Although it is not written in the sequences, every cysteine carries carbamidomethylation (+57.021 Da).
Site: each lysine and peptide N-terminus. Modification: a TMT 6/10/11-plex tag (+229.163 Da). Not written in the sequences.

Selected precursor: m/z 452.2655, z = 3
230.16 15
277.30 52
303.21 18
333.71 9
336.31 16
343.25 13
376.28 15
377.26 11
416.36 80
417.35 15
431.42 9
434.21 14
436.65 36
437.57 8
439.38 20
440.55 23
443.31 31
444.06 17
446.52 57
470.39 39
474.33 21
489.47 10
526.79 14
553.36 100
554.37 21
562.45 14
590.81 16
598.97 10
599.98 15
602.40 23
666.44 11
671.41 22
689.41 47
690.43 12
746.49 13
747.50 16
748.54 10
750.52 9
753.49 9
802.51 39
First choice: IMQSLHLQR
Confidence: secure, 99%
Modifications: only the fixed ones
Elemental formula: C56[13C]4H104N17[15N]O15S
Calculated monoisotopic mass: 1353.7754 Da
Precursor mass error: -0.5 ppm
Matched intensity: 68%
Cleavages seen: 8 of 8
Protein: Rho GTPase-activating protein 12 (ARHGAP12, Q8IWW6)
Location: 94-102
Observed mass: 1353.775 Da
Identified fragments: 277.30 -> y4 2+, 303.21 -> y2, 333.71 -> y5 2+, 336.31 -> b4-H2O 2+, 343.25 -> b1, 416.36 -> y3, 417.35 -> y3 isotope, 446.52 -> p-H2O 3+, 470.39 -> b6 2+, 474.33 -> b2, 526.79 -> b7 2+, 553.36 -> y4, 554.37 -> y4 isotope, 590.81 -> b8 2+, 602.40 -> b3, 666.44 -> y5, 671.41 -> b4-H2O, 689.41 -> b4, 690.43 -> b4 isotope, 753.49 -> y6, 802.51 -> b5

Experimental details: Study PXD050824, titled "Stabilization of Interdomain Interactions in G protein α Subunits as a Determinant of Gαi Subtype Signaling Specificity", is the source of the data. Source species: Homo sapiens. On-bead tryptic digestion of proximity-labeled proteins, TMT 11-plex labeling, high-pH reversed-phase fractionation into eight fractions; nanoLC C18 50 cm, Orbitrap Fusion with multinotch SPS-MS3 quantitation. The enzyme used for digestion was trypsin. The mass spectrometer used was Orbitrap Fusion, with CID as the fragmentation method. Fragment tolerance: 0.5 m/z.